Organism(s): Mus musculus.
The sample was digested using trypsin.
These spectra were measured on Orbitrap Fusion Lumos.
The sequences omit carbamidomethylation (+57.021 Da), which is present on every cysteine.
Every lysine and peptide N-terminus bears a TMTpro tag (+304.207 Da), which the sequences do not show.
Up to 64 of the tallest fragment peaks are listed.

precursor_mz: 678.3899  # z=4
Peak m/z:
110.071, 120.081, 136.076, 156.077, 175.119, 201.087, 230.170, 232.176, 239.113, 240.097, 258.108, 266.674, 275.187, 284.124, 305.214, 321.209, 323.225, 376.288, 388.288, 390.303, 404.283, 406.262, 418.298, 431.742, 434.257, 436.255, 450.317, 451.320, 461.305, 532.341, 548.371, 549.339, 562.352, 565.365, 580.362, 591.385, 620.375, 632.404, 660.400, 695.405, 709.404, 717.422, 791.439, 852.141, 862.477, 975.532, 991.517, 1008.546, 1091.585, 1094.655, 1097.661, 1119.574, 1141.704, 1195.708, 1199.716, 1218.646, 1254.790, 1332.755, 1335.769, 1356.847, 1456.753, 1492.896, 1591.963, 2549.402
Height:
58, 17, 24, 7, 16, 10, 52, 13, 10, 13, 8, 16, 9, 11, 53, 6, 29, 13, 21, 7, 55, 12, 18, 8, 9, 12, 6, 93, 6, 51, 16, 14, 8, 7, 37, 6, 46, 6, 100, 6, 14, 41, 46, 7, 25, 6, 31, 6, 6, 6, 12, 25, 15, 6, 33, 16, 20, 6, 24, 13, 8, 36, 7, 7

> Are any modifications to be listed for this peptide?
No, nothing to report.

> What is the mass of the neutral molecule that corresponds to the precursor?
The expression (m/z − 1.00728) × 4 evaluates to 2709.530 Da.

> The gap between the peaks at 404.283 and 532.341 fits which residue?
Gap 128.058: glutamine (Q), residue mass 128.059.

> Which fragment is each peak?
110.071 = immonium H | 201.087 = internal AE | 239.113 = internal HT | 240.097 = internal EQ-H2O | 258.108 = internal EQ | 305.214 = cleaved tag | 376.288 = a1 | 404.283 = b1 | 451.320 = y1 | 532.341 = b2 | 562.352 = y2-H2O | 580.362 = y2 | 632.404 = a3 | 660.400 = b3 | 709.404 = y3 | 791.439 = b4 | 862.477 = b5 | 991.517 = b6 | 1091.585 = a7 | 1119.574 = b7 | 1141.704 = y4 | 1218.646 = b8 | 1254.790 = y5 | 1456.753 = b10 | 1492.896 = y7 | 1591.963 = y8

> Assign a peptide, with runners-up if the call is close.
VQQMAEQVHTLKEEK 0.99

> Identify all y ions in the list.
y1, y2, y3, y4, y5, y7 and y8.

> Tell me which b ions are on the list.
b1, b2, b3, b4, b5, b6, b7, b8 and b10.